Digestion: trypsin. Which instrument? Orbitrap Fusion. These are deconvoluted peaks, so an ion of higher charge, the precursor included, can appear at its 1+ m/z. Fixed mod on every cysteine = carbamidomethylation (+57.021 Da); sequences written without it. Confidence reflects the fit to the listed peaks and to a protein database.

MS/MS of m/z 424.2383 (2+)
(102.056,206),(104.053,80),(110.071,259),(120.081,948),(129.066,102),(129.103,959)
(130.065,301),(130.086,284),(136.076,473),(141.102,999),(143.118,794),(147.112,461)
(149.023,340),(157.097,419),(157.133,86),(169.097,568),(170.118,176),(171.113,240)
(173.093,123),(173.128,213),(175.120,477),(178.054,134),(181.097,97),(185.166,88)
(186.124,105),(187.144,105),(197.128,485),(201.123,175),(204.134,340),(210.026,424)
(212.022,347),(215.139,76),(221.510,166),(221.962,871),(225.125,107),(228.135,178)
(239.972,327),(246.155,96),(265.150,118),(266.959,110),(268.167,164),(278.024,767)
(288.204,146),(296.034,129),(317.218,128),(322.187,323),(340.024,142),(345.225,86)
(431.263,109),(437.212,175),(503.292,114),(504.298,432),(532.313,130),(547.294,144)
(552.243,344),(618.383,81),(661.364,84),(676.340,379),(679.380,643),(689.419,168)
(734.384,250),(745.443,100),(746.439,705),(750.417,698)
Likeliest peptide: PAFTNLGK
Confidence in the match: high, 99%
PTMs: none
Bonds covered: 7 of 7
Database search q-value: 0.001
Measured neutral mass: 846.462 Da
Peaks accounted for: 141.102: a2+; 129.103: y1-H2O+; 120.081: F immonium; 750.417: y7+; 679.380: y6+; 169.097: b2+; 147.112: y1+; 204.134: y2+; 130.086: y1-NH3+; 532.313: y5+; 317.218: y3+; 431.263: y4+; 186.124: y2-H2O+; 661.364: y6-H2O+